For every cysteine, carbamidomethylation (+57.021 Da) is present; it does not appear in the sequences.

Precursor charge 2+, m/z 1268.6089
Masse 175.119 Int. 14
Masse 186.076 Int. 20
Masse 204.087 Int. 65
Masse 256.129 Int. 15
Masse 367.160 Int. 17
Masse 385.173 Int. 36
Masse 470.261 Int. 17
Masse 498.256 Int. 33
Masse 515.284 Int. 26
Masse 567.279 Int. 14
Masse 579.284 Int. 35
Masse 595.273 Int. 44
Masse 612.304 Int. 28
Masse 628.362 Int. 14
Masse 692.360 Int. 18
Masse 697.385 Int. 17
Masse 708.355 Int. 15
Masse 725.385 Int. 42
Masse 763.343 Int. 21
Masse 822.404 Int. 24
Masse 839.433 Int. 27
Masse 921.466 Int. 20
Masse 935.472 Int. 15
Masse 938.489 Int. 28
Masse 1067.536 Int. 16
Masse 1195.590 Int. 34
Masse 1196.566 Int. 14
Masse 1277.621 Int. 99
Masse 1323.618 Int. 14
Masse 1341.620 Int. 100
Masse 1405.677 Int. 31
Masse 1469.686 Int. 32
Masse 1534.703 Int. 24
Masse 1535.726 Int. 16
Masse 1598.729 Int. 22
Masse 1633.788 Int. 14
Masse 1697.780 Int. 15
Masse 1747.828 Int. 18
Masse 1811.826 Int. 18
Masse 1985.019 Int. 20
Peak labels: y5 = 579.284, y6 = 692.360, y12 = 1341.620, y14 = 1469.686, y15 = 1598.729, y17 = 1811.826, b3 = 256.129, b4 = 385.173, b5 = 498.256, b6 = 612.304, b7 = 725.385, b8 = 839.433, b9 = 938.489, b10 = 1067.536, b12 = 1195.590, b17 = 1697.780, y5-CH4SO = 515.284, y8-CH4SO = 935.472, y12-CH4SO = 1277.621, y12-H2O = 1323.618, y14-CH4SO = 1405.677, y16-CH4SO = 1633.788, y17-CH4SO = 1747.828, b4-H2O = 367.160, b6-NH3 = 595.273, b7-NH3 = 708.355, b8-NH3 = 822.404, b9-NH3 = 921.466, a5 = 470.261, a7 = 697.385
Candidate peptides:
  PGTELNLNVEGAPGSTCFIGM[Oxidation]LDK [very high]
Elemental formula: C108H174N28O38S2
Calculated mass: 2535.1985 Da
Share of listed intensity explained: 80%
Cleavages seen: 12 of 23
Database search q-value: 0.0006
Order not fixed by the main ion series: P1-T3, G11-A12, P13-C17, G20-K24

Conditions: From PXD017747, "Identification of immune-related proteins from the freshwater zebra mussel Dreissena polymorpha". The sample under study is from Dreissena polymorpha. Proteins were cut into peptides with trypsin. Instrument: Q Exactive HF.